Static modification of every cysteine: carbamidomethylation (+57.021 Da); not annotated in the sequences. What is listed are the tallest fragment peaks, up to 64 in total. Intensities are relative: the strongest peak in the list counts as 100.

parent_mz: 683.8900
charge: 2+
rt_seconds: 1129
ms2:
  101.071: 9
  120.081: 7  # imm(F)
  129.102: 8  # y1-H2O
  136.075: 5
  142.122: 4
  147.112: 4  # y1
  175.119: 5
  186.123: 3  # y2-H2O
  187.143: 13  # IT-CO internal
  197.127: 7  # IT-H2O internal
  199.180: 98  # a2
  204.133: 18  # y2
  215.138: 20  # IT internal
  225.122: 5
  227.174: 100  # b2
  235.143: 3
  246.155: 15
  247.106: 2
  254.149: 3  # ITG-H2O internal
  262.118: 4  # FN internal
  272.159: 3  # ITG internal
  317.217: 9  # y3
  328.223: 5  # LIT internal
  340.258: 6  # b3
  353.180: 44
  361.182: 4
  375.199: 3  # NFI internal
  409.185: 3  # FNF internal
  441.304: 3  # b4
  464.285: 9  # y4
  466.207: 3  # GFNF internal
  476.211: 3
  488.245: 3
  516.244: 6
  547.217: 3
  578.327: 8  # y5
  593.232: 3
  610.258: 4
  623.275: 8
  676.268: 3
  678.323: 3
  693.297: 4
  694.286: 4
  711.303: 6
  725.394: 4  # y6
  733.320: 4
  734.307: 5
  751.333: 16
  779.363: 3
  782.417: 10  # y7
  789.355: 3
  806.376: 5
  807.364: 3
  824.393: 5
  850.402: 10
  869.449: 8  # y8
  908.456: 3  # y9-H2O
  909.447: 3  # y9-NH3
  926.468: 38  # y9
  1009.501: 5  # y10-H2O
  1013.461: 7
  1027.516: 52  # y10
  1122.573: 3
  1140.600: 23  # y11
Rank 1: LLITGSGFNFIGK
Certainty: 99%
Other contenders: none close
PTMs: none | Molecular formula: C65H103N15O17 | Error: -0.1 ppm | Share of listed intensity explained: 69% | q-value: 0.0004 | Protein: IPT/TIG domain-containing protein (DDB_G0281967, Q54T73) | Location: 555-567 | Species: Dictyostelium discoideum | Precursor neutral mass: 1365.765 Da

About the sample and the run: The study covers Dictyostelium discoideum and Salmonella enterica subsp. enterica serovar Typhimurium str. 14028S. The study asks how the Salmonella Typhimurium effectors SopB and SifA remodel the Salmonella-containing vacuole in the amoeba Dictyostelium discoideum. Fractions enriched in the vacuoles were isolated from amoebae infected with wild-type, sopB or sifA bacteria and analysed by gel-fractionated shotgun proteomics. Recorded for this sample: fraction: gel slice 3. Digestion of the proteins employed trypsin. Instrument and fragmentation method: Q Exactive, HCD.